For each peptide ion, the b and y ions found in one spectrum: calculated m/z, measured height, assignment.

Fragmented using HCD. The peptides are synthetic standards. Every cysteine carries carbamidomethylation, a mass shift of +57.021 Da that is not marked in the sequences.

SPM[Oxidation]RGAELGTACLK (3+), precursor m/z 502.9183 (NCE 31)
147.113|120 <y1>;
185.092|70 <b2>;
244.618|10 <b4^2>;
260.197|90 <y2>;
273.129|30 <b5^2>;
296.660|50 <y5^2>;
308.647|120 <b6^2>;
325.171|20 <y6^2>;
373.169|440 <b7^2>;
381.713|40 <y7^2>;
420.228|160 <y3>;
429.711|140 <b8^2>;
458.221|50 <b9^2>;
488.229|30 <b4>;
491.265|270 <y4>;
508.745|10 <b10^2>;
545.250|30 <b5>;
588.314|70 <y11^2>;
592.312|250 <y5>;
616.287|130 <b6>;
649.334|1000 <y6>;
661.831|180 <y12^2>;
710.358|90 <y13^2>;
745.330|490 <b7>;
762.418|200 <y7>;
858.414|40 <b8>;
891.460|30 <y8>;
915.435|20 <b9>

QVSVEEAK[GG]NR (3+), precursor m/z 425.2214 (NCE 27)
175.119|180 <y1>;
228.134|180 <b2>;
266.154|150 <y3^2>;
289.162|1000 <y2>;
301.672|380 <y4^2>;
315.166|60 <b3>;
366.193|80 <y5^2>;
414.235|70 <b4>;
430.715|280 <y6^2>;
480.249|140 <y7^2>;
523.765|170 <y8^2>;
531.300|740 <y3>;
543.277|90 <b5>;
573.299|20 <y9^2>;
602.337|650 <y4>;
672.320|40 <b6>;
731.379|420 <y5>;
743.357|30 <b7>;
860.422|440 <y6>;
959.490|10 <y7>

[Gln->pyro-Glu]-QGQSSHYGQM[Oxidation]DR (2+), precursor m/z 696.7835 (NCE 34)
169.061|70 <b2>;
175.119|640 <y1>;
290.146|140 <y2>;
297.119|950 <b3>;
384.151|160 <b4>;
437.181|90 <y3>;
461.695|440 <y7^2>;
471.183|30 <b5>;
505.211|160 <y8^2>;
548.727|140 <y9^2>;
565.240|80 <y4>;
608.242|760 <b6>;
612.757|20 <y10^2>;
622.261|1000 <y5>;
641.267|30 <y11^2>;
771.306|280 <b7>;
785.325|660 <y6>;
828.327|110 <b8>;
922.384|170 <y7>;
956.386|110 <b9>;
1009.416|80 <y8>;
1096.448|40 <y9>;
1103.421|10 <b10>;
1218.448|40 <b11>

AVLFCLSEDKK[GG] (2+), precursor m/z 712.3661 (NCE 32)
171.113|750 <b2>;
261.156|330 <y1>;
284.197|640 <b3>;
389.251|420 <y2>;
431.265|80 <b4>;
497.237|110 <y7^2>;
504.278|380 <y3>;
570.771|100 <y8^2>;
591.296|70 <b5>;
627.313|50 <y9^2>;
633.320|230 <y4>;
720.352|940 <y5>;
833.436|740 <y6>;
993.467|1000 <y7>;
1140.535|750 <y8>;
1253.620|280 <y9>

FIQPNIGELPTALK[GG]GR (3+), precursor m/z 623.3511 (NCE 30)
175.119|10 <y1>;
232.140|90 <y2>;
261.160|150 <b2>;
294.185|20 <y4^2>;
329.703|20 <y5^2>;
380.227|10 <y6^2>;
389.218|160 <b3>;
428.754|560 <y7^2>;
474.278|130 <y3>;
485.296|60 <y8^2>;
578.328|30 <y10^2>;
587.362|170 <y4>;
600.314|30 <b5>;
634.870|10 <y11^2>;
658.399|200 <y5>;
691.891|20 <y12^2>;
713.398|60 <b6>;
740.418|390 <y13^2>;
759.447|250 <y6>;
770.420|40 <b7>;
804.447|30 <y14^2>;
856.500|1000 <y7>;
899.462|180 <b8>;
969.584|100 <y8>;
1012.546|60 <b9>;
1098.627|40 <y9>;
1155.648|130 <y10>;
1268.732|40 <y11>;
1382.775|10 <y12>

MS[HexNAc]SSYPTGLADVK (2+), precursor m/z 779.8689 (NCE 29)
147.113|20 <y1>;
246.181|70 <y2>;
361.208|20 <y3>;
400.729|50 <y8^2>;
432.245|50 <y4>;
545.329|20 <y5>;
602.351|70 <y6>;
703.398|30 <y7>;
800.451|1000 <y8>;
963.515|150 <y9>;
1050.547|80 <y10>;
1137.579|130 <y11>

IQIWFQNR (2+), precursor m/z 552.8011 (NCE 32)
175.119|50 <y1>;
242.150|750 <b2>;
289.162|40 <y2>;
355.234|70 <b3>;
375.688|20 <y5^2>;
417.220|100 <y3>;
541.313|10 <b4>;
564.289|340 <y4>;
750.368|770 <y5>;
863.452|1000 <y6>;
991.511|70 <y7>

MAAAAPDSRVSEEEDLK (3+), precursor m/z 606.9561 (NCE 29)
147.113|50 <y1>;
203.085|230 <b2>;
260.197|160 <y2>;
274.122|160 <b3>;
317.158|20 <y5^2>;
345.159|70 <b4>;
375.224|20 <y3>;
416.196|30 <b5>;
504.266|10 <y4>;
596.296|230 <y10^2>;
633.309|20 <y5>;
653.810|20 <y11^2>;
702.336|550 <y12^2>;
737.855|350 <y13^2>;
773.373|440 <y14^2>;
808.892|1000 <y15^2>;
844.410|520 <y16^2>;
849.384|20 <y7>;
1403.665|20 <y12>

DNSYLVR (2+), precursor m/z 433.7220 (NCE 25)
175.119|220 <y1>;
230.077|400 <b2>;
274.187|310 <y2>;
317.109|90 <b3>;
319.187|20 <y5^2>;
387.271|910 <y3>;
550.335|510 <y4>;
637.367|1000 <y5>;
751.410|10 <y6>

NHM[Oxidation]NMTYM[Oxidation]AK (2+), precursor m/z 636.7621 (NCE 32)
147.113|170 <y1>;
218.150|280 <y2>;
252.109|1000 <b2>;
365.185|160 <y3>;
399.145|90 <b3>;
513.187|30 <b4>;
528.249|90 <y4>;
579.741|240 <y9^2>;
629.296|140 <y5>;
644.228|50 <b5>;
745.276|60 <b6>;
760.337|100 <y6>;
874.380|260 <y7>;
908.339|80 <b7>;
1021.415|230 <y8>;
1055.374|40 <b8>

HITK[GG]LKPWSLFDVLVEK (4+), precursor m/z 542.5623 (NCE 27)
147.113|70 <y1>;
244.658|20 <y4^2>;
251.150|170 <b2>;
276.155|80 <y2>;
294.192|20 <y5^2>;
352.198|20 <b3>;
375.224|180 <y3>;
402.565|30 <b9^3>;
425.239|190 <y7^2>;
440.259|30 <b10^3>;
488.308|390 <y4>;
527.624|40 <b12^3>;
559.827|110 <b8^2>;
587.376|280 <y5>;
594.336|370 <b4>;
603.343|690 <b9^2>;
659.885|1000 <b10^2>;
702.403|810 <y6>;
707.420|90 <b5>;
733.419|90 <b11^2>;
790.933|360 <b12^2>;
835.515|50 <b6>;
840.467|130 <b13^2>;
849.472|480 <y7>;
962.556|50 <y8>

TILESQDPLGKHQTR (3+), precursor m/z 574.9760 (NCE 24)
215.139|200 <b2>;
328.223|30 <b3>;
457.266|10 <b4>;
468.772|70 <y8^2>;
526.286|20 <y9^2>;
541.284|30 <y4>;
590.315|20 <y10^2>;
633.831|170 <y11^2>;
698.352|210 <y12^2>;
754.894|1000 <y13^2>;
936.537|30 <y8>